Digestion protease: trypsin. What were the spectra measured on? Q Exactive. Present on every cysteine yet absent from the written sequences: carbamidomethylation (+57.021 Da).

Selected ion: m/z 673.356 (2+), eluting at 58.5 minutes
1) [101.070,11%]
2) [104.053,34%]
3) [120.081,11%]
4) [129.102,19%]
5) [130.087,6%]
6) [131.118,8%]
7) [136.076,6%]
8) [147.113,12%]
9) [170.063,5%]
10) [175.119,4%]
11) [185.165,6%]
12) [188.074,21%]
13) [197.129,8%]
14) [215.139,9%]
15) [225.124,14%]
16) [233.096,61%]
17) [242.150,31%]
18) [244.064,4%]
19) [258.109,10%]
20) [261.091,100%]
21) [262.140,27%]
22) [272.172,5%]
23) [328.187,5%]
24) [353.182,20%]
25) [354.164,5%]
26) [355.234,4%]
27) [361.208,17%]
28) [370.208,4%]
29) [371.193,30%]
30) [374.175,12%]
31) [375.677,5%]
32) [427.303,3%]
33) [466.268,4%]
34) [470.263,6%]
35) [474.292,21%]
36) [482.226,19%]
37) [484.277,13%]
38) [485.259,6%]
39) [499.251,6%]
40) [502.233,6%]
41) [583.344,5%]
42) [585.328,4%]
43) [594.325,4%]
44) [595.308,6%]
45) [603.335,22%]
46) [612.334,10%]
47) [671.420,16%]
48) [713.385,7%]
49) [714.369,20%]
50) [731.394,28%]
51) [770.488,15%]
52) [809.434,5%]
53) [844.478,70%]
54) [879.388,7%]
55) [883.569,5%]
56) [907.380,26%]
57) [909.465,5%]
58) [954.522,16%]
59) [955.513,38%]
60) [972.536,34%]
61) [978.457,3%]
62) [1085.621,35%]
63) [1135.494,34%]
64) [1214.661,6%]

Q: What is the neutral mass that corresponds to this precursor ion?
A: Computed: 1344.697 Da. Method: (m/z − 1.00728) × 2.

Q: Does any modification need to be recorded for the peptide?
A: No.

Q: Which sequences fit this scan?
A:
1. MEIQLQELVDK | 99%

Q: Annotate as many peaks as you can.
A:
101.070	Imm-Q
104.053	Imm-M
129.102	y1-H2O
130.087	y1-NH3
147.113	y1
233.096	a2
242.150	internal IQ
258.109	internal QE
261.091	b2
262.140	y2
328.187	internal LVD
353.182	internal EIQ-H2O
355.234	internal IQL
361.208	y3
370.208	internal QLQ
371.193	internal EIQ
374.175	b3
470.263	internal QELV
474.292	y4
484.277	internal EIQL
499.251	internal QLQE
502.233	b4
585.328	y5-H2O
603.335	y5
713.385	y6-H2O
714.369	y6-NH3
731.394	y6
844.478	y7
954.522	y8-H2O
955.513	y8-NH3
972.536	y8
1085.621	y9
1214.661	y10

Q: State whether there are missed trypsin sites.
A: Missed sites: 0.

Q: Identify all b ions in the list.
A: b2, b3 and b4.

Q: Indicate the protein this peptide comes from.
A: V-type ATP synthase subunit E (atpE, A0A0B7GQ60, Treponema phagedenis), residues 1 to 11.